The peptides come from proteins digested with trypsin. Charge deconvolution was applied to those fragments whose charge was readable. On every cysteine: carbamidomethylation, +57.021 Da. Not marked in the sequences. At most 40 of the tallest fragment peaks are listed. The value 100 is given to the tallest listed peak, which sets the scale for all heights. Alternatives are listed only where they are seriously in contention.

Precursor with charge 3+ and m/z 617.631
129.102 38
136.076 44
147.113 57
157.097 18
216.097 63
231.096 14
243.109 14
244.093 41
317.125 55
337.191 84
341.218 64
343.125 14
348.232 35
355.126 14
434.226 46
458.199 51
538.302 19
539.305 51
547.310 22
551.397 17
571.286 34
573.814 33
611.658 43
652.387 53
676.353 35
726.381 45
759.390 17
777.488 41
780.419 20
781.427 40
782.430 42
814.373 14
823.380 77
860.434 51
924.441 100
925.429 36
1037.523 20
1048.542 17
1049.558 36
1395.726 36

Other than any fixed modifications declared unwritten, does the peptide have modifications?
Yes, it carries oxidation on M10.

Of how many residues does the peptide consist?
A total of 16 residues.

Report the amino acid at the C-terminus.
Lysine [K].

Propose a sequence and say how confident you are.
SQNQIDQLTM[Oxidation]ELGTEK
P(correct): 0.99

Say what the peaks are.
y1-H2O = 129.102; y1 = 147.113; b2 = 216.097; y4 = 434.226; b4 = 458.199; y5 = 547.310; b5 = 571.286; y6 = 676.353; y7-CH4SO = 759.390; b7 = 814.373; y7 = 823.380; y8-CH4SO = 860.434; y8 = 924.441; y9 = 1037.523

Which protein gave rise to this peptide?
LOW QUALITY PROTEIN: myosin heavy chain, non-muscle (LOC118264677, A0A9R0E7Q1, Spodoptera frugiperda), residues 1762 to 1777; the same sequence is also encoded elsewhere (other genes: 2).